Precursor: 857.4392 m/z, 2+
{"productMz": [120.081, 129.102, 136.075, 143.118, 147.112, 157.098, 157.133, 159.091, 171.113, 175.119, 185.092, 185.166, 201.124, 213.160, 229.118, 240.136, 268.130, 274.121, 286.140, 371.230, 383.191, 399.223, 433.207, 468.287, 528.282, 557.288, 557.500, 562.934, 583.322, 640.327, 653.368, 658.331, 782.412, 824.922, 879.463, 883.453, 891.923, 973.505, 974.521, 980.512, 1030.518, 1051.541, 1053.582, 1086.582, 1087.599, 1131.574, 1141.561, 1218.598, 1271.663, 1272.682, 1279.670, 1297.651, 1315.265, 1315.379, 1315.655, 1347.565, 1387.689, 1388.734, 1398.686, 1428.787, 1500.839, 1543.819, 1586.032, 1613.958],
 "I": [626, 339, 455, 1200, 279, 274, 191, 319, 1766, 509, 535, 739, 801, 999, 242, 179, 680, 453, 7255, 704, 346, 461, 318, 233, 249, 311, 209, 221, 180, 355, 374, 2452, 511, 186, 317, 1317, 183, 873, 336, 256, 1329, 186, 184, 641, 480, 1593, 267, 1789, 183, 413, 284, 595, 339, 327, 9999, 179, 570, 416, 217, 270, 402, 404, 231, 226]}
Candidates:
- GLDLPSTFTETTLYR, probability 99%
Modifications: none
Molecular formula: C77H120N18O26
Mass error: +1.0 ppm
Cleavages seen: 10 of 14
Protein's organism: Homo sapiens
Observed mass: 1712.864 Da
Order not fixed by the main ion series: G1-L2, T11-Y14
Annotation: 175.119 y1+ | 653.368 y5+ | 782.412 y6+ | 883.453 y7+ | 1030.518 y8+ | 1131.574 y9+ | 1218.598 y10+ | 1315.655 y11+ | 658.331 y11++ | 171.113 b2+ | 286.140 b3+ | 399.223 b4+ | 557.288 y9-H2O++ | 1297.651 y11-H2O+ | 268.130 b3-H2O+ | 143.118 a2+ | 371.230 a4+ | 157.098 int PS-CO | 185.092 int PS | 201.124 int LD-CO | 229.118 int LD | 433.207 int PSTF | 120.081 imm F | 136.075 imm Y

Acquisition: The sample originates from Homo sapiens. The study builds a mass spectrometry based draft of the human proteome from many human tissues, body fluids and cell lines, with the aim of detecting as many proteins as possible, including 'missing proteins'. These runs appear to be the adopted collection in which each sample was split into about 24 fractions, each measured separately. MS/MS fragmentation: HCD.